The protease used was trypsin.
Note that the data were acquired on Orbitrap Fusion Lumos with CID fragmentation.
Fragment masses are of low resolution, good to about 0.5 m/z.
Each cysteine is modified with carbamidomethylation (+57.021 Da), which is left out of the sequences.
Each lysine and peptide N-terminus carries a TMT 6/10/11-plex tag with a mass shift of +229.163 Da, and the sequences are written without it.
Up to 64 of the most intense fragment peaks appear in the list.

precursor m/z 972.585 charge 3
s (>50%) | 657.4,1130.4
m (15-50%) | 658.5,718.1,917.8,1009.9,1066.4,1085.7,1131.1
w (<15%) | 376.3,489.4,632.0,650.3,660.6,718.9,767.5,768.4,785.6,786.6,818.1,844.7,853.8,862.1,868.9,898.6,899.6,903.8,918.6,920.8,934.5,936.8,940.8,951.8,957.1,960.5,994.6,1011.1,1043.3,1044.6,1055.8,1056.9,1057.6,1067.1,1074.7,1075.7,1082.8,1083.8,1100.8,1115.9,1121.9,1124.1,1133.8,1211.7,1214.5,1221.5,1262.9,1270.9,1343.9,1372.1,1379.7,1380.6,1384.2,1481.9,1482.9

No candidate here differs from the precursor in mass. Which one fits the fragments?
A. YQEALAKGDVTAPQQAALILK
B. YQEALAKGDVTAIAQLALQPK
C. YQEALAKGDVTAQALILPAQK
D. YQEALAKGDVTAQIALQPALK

Final answer: D, YQEALAKGDVTAQIALQPALK.

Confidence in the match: 0.99
Ions assigned:
376.3  y1
489.4  y2
650.3  b3
657.4  y4
658.5  y4 M+1
718.1  b9++
767.5  b10++ or y5-H2O
785.6  y5
786.6  y5 M+1
818.1  b11++
853.8  b12++
898.6  y6
899.6  y6 M+1
917.8  b13++
1009.9  b15++
1066.4  b16++
1082.8  y8
1083.8  y8 M+1
1130.4  b17++
1133.8  y18++
1214.5  b19++
1270.9  b20++
1481.9  y12
1482.9  y12 M+1